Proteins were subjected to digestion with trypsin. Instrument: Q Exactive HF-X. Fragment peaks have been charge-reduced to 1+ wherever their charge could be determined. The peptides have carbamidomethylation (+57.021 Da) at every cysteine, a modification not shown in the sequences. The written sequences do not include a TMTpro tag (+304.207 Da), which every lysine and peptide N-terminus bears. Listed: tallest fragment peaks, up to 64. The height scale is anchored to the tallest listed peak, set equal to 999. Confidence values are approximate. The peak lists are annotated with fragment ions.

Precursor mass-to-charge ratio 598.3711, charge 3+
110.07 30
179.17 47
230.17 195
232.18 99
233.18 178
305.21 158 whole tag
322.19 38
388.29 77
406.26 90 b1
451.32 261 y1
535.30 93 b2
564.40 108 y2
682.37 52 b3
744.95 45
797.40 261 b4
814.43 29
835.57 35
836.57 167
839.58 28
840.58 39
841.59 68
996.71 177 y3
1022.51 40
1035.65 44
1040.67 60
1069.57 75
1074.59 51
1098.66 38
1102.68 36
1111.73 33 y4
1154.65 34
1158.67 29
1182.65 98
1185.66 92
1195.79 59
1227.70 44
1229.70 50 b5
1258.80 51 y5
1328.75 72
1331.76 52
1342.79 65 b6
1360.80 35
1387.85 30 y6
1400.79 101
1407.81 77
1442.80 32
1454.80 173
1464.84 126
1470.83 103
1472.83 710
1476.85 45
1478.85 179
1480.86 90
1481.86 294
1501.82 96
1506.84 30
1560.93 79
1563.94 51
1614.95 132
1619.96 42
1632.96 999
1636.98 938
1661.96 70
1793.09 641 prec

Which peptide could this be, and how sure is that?
TEFDKLK (prob. 99%)

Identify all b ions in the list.
b1, b2, b3, b4, b5 and b6.

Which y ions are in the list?
y1, y2, y3, y4, y5 and y6.